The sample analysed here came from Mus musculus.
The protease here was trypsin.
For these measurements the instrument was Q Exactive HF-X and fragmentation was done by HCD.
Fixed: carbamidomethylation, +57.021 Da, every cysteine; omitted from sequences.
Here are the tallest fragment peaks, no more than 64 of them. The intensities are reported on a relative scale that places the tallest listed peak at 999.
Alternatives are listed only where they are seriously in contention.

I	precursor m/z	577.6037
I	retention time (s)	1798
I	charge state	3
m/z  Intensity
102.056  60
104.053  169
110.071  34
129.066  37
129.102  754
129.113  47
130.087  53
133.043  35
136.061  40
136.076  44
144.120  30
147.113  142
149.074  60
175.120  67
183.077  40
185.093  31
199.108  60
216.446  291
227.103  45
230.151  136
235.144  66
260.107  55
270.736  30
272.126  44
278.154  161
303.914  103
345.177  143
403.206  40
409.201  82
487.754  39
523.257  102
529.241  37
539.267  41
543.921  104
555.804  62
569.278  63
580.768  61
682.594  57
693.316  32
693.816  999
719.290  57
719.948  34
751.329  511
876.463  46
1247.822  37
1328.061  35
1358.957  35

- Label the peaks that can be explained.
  [(175.120, "y1"), (403.206, "y4"), (409.201, "y7^2+"), (523.257, "y9^2+"), (580.768, "y10^2+"), (693.816, "y12^2+"), (751.329, "y13^2+"), (543.921, "y14^3+"), (230.151, "b2"), (345.177, "b3"), (693.316, "b12^2+"), (199.108, "internal-PE-CO"), (227.103, "internal-PE"), (102.056, "immonium E"), (129.113, "immonium R")]

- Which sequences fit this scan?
  TKDPEDLDREEGNGR
How sure: almost certain, 99%